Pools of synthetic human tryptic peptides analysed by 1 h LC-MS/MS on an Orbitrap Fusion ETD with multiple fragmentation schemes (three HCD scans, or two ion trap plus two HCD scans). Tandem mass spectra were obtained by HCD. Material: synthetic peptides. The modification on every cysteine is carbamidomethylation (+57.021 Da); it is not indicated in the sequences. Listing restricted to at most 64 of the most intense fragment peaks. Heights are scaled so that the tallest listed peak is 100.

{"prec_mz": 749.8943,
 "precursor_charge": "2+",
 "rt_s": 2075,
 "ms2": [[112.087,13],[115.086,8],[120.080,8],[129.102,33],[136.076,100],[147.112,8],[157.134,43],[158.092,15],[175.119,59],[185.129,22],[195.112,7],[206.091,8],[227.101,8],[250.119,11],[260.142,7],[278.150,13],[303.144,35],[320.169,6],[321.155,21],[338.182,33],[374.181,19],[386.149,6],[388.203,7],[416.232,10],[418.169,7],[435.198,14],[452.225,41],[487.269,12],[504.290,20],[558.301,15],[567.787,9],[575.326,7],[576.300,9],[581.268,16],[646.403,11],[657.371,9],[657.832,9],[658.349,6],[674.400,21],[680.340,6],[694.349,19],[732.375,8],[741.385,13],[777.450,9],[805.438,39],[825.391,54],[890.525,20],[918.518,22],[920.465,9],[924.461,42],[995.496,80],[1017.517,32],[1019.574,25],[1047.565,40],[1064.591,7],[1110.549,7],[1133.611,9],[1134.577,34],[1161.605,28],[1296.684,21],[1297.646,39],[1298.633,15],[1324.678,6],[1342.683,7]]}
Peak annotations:
175.119: y1 +R
338.182: y2 +Y
452.225: y3 +N
581.268: y4 +E
694.349: y5 +L
825.391: y6 +M
924.461: y7 +V
995.496: y8 +A
576.300: y9 2+ +R
657.832: y10 2+ +Y
185.129: b2 +AL
504.290: b4 +YR
575.326: b5 +A
674.400: b6 +V
805.438: b7 +M
918.518: b8 +L
1047.565: b9 +E
1161.605: b10 +N
1324.678: b11 +Y
158.092: y1-NH3
320.169: y2-H2O
321.155: y2-NH3
435.198: y3-NH3
1134.577: y9-NH3
567.787: y9-NH3 2+
1297.646: y10-NH3
487.269: b4-NH3
558.301: b5-NH3
657.371: b6-NH3
157.134: a2
646.403: a6
890.525: a8
1019.574: a9
1133.611: a10
1296.684: a11
741.385: precursor-NH3 2+
112.087: imm R-NH3
136.076: imm Y
Match: ALYRAVMLENYR (confidence 0.99)
PTMs: none | Molecular formula: C67H107N19O18S | Precursor error: -1.4 ppm | Intensity explained: 77% | Backbone bonds with an ion: 10 of 11 | Order taken from the database: A1-L2